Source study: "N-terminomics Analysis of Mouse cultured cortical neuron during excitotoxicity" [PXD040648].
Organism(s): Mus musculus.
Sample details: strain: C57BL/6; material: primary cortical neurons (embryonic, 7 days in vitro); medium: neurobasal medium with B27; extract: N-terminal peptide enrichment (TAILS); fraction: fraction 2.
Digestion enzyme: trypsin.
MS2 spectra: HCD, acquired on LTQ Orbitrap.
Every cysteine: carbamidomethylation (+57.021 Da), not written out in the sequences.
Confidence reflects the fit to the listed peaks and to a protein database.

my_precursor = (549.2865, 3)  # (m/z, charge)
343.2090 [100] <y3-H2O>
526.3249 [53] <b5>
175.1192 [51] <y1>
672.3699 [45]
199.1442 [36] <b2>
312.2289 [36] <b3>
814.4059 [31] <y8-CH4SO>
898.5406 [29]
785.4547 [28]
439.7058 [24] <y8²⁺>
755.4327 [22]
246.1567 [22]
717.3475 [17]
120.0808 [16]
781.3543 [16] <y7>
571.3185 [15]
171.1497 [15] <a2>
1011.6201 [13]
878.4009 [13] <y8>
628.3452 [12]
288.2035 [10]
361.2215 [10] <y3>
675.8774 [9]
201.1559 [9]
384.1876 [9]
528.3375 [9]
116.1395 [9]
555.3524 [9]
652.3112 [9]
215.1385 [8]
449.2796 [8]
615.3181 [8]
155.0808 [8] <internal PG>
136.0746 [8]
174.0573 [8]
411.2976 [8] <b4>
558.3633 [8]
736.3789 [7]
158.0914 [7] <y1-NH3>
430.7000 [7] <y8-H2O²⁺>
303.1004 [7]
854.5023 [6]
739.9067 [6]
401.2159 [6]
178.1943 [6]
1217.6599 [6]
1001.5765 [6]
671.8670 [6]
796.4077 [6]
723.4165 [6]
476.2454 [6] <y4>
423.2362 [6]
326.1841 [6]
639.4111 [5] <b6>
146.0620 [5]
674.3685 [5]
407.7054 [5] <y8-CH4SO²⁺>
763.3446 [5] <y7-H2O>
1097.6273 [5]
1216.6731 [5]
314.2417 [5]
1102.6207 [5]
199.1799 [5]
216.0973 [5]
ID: [Dimethyl]-AVLVDLEPGTM[Oxidation]DSVR
Confidence: 90%
Not ruled out: none in contention
Modifications: dimethylation on the N-terminus and oxidation on M11
Chemical formula: C70H120N18O25S
Monoisotopic mass: 1644.8393 Da
Order taken from the database: A1-V2, G9-M11, S13-V14